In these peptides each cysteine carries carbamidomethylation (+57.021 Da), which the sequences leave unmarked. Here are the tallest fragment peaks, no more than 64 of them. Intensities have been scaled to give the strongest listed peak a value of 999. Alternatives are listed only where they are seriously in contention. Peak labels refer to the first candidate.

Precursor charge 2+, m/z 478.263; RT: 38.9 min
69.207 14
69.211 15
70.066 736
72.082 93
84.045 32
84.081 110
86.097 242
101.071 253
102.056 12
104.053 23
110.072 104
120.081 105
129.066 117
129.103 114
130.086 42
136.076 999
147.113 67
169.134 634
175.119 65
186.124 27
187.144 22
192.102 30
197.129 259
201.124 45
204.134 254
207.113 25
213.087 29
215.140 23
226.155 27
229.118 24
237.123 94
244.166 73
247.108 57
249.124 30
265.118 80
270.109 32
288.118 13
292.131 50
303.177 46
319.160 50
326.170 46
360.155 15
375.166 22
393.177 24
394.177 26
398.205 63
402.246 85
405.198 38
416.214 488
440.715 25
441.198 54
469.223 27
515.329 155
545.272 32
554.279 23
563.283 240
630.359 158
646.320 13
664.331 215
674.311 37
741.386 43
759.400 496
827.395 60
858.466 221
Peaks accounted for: 175.119 y(1) +R, 303.177 y(3) +GA, 402.246 y(4) +V, 515.329 y(5) +I, 630.359 y(6) +D, 759.400 y(7) +E, 858.466 y(8) +V, 197.129 b(2) +PV, 326.170 b(3) +E, 441.198 b(4) +D, 554.279 b(5) +I, 741.386 y(7)-H2O, 169.134 a(2), 101.071 internal GA-CO, 129.066 internal GA, 201.124 internal VE-CO, 229.118 internal VE, 70.066 immonium P, 72.082 immonium V, 84.045 immonium E-H2O, 86.097 immonium L/I, 102.056 immonium E
Proposed sequence: PVEDIVGAR (prob. 99%)
Monoisotopic mass: 954.5134 Da | Share of listed intensity explained: 50% | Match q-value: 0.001 | Source protein: Aconitate hydratase (acnA, A0ABX6EJ83) | Location: 661-669 | Measured neutral mass: 954.511 Da | Peptide ends: one end was not made by the enzyme | Order not fixed by the main ion series: G7-A8

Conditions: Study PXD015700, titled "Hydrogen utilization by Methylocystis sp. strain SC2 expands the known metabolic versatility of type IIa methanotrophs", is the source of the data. Biological source: Methylocystis hydrogenophila. The sample: strain: SC2; material: cells. Digestion: trypsin. The instrument used was Q Exactive.